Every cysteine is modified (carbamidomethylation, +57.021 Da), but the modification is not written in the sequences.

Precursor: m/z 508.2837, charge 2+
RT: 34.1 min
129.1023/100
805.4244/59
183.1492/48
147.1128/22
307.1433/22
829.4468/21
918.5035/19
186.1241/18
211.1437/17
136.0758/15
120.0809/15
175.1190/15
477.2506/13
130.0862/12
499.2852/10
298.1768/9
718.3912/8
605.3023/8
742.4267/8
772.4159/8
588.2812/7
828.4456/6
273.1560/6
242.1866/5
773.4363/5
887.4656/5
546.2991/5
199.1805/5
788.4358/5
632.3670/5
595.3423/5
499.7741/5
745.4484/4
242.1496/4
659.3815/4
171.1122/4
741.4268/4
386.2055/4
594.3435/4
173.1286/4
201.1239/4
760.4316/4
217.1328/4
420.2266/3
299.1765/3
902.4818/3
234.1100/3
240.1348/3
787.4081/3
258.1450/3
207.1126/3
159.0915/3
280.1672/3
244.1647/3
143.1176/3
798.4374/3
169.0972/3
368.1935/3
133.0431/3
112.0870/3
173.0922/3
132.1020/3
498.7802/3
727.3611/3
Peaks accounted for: 129.1023: y1-H2O | 130.0862: y1-NH3 | 133.0431: imm C(cam) | 143.1176: int GI-CO | 147.1128: y1 | 171.1122: int GI | 173.1286: int LS-CO | 183.1492: a2 | 201.1239: int LS | 211.1437: b2 | 242.1496: int LQ | 280.1672: b3-H2O | 298.1768: b3 | 307.1433: y2 | 386.2055: int SLQG | 420.2266: y3 | 477.2506: y4 | 499.7741: precursor-NH3^2 | 588.2812: y5-NH3 | 605.3023: y5 | 718.3912: y6 | 787.4081: y7-H2O | 805.4244: y7 | 918.5035: y8
Match: PLSLQGICK (almost certain, 99%)
Calculated monoisotopic mass: 1014.5532 Da | Error: -0.3 ppm | Share of listed intensity explained: 62% | Measured neutral mass: 1014.553 Da | Residues the ladder does not order: none

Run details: Sample details: run type: standard. MS2 fragmentation method: HCD. Sample: chemically synthesised peptides.